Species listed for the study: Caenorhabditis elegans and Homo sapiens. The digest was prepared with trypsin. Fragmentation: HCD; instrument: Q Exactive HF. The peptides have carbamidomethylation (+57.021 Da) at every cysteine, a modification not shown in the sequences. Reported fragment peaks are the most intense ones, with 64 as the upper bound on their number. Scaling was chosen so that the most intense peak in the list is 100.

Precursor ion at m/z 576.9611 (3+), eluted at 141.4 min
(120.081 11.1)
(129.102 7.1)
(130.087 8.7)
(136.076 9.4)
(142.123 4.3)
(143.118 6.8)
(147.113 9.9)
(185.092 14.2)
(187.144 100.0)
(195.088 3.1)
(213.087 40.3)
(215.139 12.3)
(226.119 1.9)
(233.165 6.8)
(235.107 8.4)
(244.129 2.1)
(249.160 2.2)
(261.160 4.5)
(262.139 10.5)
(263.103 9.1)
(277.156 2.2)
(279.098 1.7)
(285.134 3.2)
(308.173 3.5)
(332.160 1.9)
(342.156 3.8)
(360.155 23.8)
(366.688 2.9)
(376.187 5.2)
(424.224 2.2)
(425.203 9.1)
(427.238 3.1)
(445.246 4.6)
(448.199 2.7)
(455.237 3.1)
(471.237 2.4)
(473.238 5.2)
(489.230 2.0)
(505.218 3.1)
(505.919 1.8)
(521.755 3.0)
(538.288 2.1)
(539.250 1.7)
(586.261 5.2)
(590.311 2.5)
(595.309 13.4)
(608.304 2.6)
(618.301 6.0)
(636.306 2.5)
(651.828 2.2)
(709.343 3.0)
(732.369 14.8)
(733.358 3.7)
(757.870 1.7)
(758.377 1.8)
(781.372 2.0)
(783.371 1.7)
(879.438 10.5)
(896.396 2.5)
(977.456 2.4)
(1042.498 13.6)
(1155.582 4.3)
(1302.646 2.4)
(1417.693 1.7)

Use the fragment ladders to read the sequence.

Precursor m/z 576.9611 at 3+ works out to 1727.861 Da neutral mass.

y ladder (C-terminus first), start = water + proton (19.018):
y1 147.113: +128.095 = K
y2 262.139: +115.026 = D
y3 425.203: +163.064 = Y
y4 538.288: +113.085 = L/I
y5 595.309: +57.021 = G
y6 732.369: +137.060 = H
y7 879.438: +147.069 = F
y8 1042.498: +163.060 = Y
y9 1155.582: +113.084 = L/I
y10 1302.646: +147.064 = F
From the final y ion to the whole peptide (MH+): 426.22 = a gap, left open

Result: {426.22}FLYFHGLYDK, incomplete where a mass is shown. I and L are not distinguished.

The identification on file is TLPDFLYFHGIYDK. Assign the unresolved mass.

Gap 426.22 -> TLPD (426.211)
The whole peptide comes to 1727.856 Da, against 1727.861 measured.

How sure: confident
Annotated peaks: 120.081 is F immonium | 129.102 is y1-H2O | 130.087 is y1-NH3 | 136.076 is Y immonium | 147.113 is y1 | 185.092 is int PD-CO | 187.144 is a2 | 195.088 is int HG | 213.087 is int PD | 215.139 is b2 | 233.165 is int FL-CO | 235.107 is int DF-CO | 244.129 is y2-H2O | 249.160 is int LY-CO | 261.160 is int FL | 262.139 is y2 | 263.103 is int DF | 277.156 is int LY | 279.098 is int YD | 285.134 is int FH | 308.173 is int HGI | 342.156 is int FHG | 360.155 is int PDF | 366.688 is y6++ | 376.187 is int DFL | 424.224 is int FLY | 425.203 is y3 | 448.199 is int YFH | 455.237 is int FHGI | 471.237 is int HGIY | 473.238 is int LPDF | 505.218 is int YFHG | 521.755 is y8++ | 538.288 is y4 | 539.250 is int DFLY | 595.309 is y5 | 636.306 is int PDFLY | 651.828 is y10++ | 709.343 is y11++ | 732.369 is y6 | 757.870 is y12++ | 758.377 is y12++ isotope | 783.371 is int PDFLYF | 879.438 is y7 | 1042.498 is y8 | 1155.582 is y9 | 1302.646 is y10